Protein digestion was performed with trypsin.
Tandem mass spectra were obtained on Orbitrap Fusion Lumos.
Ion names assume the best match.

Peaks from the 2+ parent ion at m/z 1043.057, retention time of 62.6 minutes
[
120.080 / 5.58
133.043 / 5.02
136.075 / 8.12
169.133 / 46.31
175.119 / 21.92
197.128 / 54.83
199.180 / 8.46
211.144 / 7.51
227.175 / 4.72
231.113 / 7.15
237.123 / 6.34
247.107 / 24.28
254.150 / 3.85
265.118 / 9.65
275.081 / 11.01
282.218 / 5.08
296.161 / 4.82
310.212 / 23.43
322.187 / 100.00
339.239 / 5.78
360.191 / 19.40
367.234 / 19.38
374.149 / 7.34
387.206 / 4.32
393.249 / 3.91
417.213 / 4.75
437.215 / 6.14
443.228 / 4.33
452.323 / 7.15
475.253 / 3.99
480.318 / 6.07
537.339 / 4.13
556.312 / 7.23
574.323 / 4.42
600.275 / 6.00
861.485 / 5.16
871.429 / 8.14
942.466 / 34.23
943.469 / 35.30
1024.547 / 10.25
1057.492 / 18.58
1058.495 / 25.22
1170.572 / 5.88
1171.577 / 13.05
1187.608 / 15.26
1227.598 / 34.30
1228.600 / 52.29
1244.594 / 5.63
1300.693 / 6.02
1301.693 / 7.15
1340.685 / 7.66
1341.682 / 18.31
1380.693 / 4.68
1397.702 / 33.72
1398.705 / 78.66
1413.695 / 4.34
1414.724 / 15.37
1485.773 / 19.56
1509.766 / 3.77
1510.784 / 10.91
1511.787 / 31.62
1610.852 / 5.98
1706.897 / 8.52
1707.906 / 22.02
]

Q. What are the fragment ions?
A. 175.119: y1 +R; 861.485: y7; 1024.547: y8 +Y; 1187.608: y9 +Y; 1300.693: y10 +L; 1414.724: y11 +N; 1485.773: y12 +A; 227.175: b2 +LI; 387.206: b3 +C(+57.02); 1170.572: y9-17; 1397.702: y11-17; 199.180: a2; 133.043: immonium C(cam); 136.075: immonium Y; 1301.693: y10 M+1

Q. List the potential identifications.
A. LIC(+57.02)NVANLYYTLLMLDR
ID confidence: 90%

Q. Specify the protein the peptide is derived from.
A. Efflux transporter outer membrane subunit (D2S45_00540, A0A3R8G7R4), residues 168 to 184 (other genes whose proteins hold it: 13).

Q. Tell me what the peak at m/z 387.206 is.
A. The identity of the m/z 387.206 peak is b3: the first 3 residues (LIC), charge 1+.

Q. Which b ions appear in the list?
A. b2 and b3.

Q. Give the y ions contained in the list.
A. y1, y7, y8, y9, y10, y11 and y12.